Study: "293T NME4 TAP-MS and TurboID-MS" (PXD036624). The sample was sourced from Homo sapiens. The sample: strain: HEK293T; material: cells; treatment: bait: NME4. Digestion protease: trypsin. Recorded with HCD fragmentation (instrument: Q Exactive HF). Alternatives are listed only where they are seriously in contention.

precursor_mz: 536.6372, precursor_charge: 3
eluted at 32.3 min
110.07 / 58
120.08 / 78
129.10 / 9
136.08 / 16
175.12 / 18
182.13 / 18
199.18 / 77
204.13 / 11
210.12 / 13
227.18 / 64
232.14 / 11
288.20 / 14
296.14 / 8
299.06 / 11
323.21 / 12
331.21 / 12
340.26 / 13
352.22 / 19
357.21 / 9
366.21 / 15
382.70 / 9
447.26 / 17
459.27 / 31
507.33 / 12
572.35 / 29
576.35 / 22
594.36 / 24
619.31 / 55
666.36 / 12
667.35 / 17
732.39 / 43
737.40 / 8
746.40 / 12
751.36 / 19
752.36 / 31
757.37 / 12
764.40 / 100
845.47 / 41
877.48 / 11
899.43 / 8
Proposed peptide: QVLIAS[-18.0106]HLPSYELR
Confidence: 35%
Precursor neutral mass: 1606.890 Da
Explained peaks:
110.07 / 58 imm H
120.08 / 78 unknown
129.10 / 9 unknown
136.08 / 16 imm Y
175.12 / 18 y_1
182.13 / 18 unknown
199.18 / 77 unknown
204.13 / 11 unknown
210.12 / 13 b_2-H2O
227.18 / 64 unknown
232.14 / 11 unknown
288.20 / 14 y_2
296.14 / 8 unknown
299.06 / 11 unknown
323.21 / 12 b_3-H2O
331.21 / 12 unknown
340.26 / 13 unknown
352.22 / 19 unknown
357.21 / 9 b_7-H2O 2+
366.21 / 15 b_7 2+
382.70 / 9 y_6 2+
447.26 / 17 unknown
459.27 / 31 unknown
507.33 / 12 b_5-H2O
572.35 / 29 unknown
576.35 / 22 b_6-H2O
594.36 / 24 b_6
619.31 / 55 unknown
666.36 / 12 unknown
667.35 / 17 y_5
732.39 / 43 unknown
737.40 / 8 unknown
746.40 / 12 unknown
751.36 / 19 unknown
752.36 / 31 unknown
757.37 / 12 unknown
764.40 / 100 y_6
845.47 / 41 unknown
877.48 / 11 y_7
899.43 / 8 unknown